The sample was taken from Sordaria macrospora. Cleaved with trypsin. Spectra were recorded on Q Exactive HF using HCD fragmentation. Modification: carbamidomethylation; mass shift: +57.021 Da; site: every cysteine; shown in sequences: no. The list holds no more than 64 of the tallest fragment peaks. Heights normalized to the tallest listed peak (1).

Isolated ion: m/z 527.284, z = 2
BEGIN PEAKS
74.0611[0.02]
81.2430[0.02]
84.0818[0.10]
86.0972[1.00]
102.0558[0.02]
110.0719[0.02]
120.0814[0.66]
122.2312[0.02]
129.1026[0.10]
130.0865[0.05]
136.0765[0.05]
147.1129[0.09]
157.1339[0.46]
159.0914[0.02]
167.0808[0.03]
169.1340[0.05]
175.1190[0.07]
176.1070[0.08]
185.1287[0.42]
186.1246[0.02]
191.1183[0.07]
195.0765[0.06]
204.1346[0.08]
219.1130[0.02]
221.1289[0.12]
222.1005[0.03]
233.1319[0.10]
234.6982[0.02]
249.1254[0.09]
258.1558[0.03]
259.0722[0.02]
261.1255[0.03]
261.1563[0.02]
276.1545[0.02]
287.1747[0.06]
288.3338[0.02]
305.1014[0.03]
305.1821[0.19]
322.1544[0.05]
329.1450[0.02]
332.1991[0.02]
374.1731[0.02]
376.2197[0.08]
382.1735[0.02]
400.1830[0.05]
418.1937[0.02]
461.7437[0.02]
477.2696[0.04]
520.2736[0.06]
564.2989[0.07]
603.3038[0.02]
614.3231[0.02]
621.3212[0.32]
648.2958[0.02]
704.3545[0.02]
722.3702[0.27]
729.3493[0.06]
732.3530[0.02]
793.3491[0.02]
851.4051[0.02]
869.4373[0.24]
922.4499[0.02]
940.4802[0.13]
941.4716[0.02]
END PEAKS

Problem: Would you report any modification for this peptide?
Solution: No.

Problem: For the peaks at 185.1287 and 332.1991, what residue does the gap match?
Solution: Taking the difference yields 147.0704, in agreement with phenylalanine (F), residue mass 147.0684.

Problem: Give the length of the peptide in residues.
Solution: Number of residues: 11.

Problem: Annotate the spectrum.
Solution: 74.0611: Imm-T, 84.0818: Imm-K-NH3, 86.0972: Imm-L/I, 120.0814: Imm-F, 129.1026: y1-H2O, 130.0865: y1-NH3, 147.1129: y1, 157.1339: a2, 185.1287: b2, 186.1246: y2-H2O, 191.1183: int(AF-CO), 204.1346: y2, 219.1130: int(AF), 221.1289: int(FT-CO), 249.1254: int(FT), 287.1747: y3-H2O, 305.1821: y3, 332.1991: b3, 376.2197: y4, 477.2696: y5, 564.2989: y6, 621.3212: y7, 704.3545: y8-H2O, 722.3702: y8, 869.4373: y9, 940.4802: y10

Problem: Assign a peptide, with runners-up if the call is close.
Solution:
  IAFTGSTATGK (confidence 99%)

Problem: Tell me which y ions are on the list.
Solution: y1, y2, y3, y4, y5, y6, y7, y8, y9 and y10.

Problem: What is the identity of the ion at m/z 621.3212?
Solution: The signal at m/z 621.3212 corresponds to y7, namely the last 7 residues (GSTATGK), charge 1+.